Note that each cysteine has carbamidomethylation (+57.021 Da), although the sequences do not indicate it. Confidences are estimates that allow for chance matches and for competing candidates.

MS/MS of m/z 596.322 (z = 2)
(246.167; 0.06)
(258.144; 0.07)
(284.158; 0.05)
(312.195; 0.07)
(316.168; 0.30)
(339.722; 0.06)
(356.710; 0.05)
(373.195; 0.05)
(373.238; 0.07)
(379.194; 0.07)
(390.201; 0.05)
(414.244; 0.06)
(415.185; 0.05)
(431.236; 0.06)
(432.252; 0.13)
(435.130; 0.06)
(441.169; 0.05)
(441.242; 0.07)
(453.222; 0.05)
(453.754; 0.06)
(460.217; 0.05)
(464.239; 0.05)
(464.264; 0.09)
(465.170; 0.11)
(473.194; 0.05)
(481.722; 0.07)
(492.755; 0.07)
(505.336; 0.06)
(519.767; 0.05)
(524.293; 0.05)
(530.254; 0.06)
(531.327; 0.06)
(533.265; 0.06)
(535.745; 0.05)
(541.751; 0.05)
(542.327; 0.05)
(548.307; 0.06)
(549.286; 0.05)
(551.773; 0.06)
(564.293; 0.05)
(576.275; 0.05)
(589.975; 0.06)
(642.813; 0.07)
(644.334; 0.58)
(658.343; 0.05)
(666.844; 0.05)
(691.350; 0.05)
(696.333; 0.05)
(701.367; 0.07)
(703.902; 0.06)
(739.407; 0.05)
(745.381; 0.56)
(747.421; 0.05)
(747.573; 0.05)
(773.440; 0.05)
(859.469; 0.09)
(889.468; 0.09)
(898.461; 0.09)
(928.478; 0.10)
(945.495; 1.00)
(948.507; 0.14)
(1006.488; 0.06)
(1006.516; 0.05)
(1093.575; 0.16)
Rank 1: VFSITPDASVR (confidence 75%)
Observed mass: 1190.629 Da
Annotated peaks: 258.144 is int. ASV, 316.168 is b3-H2O, 373.195 is y7^2, 414.244 is y4-H2O, 432.252 is y4, 530.254 is y5-NH3, 548.307 is b5, 644.334 is y6, 745.381 is y7, 928.478 is y9-NH3, 945.495 is y9

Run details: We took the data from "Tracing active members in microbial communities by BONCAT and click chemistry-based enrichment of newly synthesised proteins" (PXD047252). Species listed for the study: Saccharomyces cerevisiae and Escherichia coli str. K-12 substr. W3110. Sample details: extract: newly synthesised protein eluate (amino acid-blocked streptavidin beads). Proteins were subjected to digestion with trypsin. These spectra were measured on Bruker Daltonics timsTOF series.